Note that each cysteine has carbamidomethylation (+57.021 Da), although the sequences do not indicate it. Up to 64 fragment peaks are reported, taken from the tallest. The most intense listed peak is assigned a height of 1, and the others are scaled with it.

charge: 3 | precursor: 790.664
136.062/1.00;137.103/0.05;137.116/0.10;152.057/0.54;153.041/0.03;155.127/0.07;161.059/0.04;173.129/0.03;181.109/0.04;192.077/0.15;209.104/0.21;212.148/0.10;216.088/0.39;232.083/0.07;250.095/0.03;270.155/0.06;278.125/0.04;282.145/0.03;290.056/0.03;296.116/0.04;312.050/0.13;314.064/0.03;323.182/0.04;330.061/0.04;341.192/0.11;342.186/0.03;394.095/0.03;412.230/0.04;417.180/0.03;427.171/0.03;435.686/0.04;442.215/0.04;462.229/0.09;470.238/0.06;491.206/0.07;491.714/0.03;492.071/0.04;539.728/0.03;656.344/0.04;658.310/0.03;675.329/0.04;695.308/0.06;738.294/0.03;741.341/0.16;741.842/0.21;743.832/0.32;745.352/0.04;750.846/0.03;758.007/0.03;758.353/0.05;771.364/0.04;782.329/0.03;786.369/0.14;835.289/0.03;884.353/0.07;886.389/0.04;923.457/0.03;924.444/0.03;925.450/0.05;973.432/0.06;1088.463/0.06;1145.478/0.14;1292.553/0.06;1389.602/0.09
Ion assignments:
- y1-18, 137.116
- y1, 155.127
- a2, 181.109
- b2, 209.104
- y2, 270.155
- b3-98, 278.125
- y3-18, 323.182
- y3, 341.192
- internal PPF, 342.186
- internal PFGD, 417.180
- b8-98^2+, 442.215
- y4, 470.238
- b8^2+, 491.206
- b8^2+ isotope, 491.714
- b9^2+, 539.728
- y6, 656.344
- b6-98, 658.310
- y13^2+, 695.308
- b6-18, 738.294
- y14^2+, 743.832
- parent-98^3+, 758.007
- parent-98^3+ isotope, 758.353
- y7, 771.364
- b7-98, 786.369
- b7, 884.353
- y8, 886.389
- y17-18^2+, 924.444
- y9, 973.432
- y10, 1088.463
- y11, 1145.478
- y12, 1292.553
- y13, 1389.602
Top hit: AHS[+79.9663]EK[+8.0142]DQPPFGDSDDSVEADK[+8.0142]
Confidence: 0.99
Mods: phosphorylation on S3, a heavy SILAC label on K5 and a heavy SILAC label on K21
Intensity explained: 38%
Cleavages seen: 14 of 20
Protein: Mediator of DNA damage checkpoint protein 1 (MDC1, Q14676)
Protein positions: 483-503
Residues whose order the peaks leave open: A1-H2, S3-Q7, S16-V17

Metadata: Origin (species): Homo sapiens. Instrument used: Orbitrap Fusion.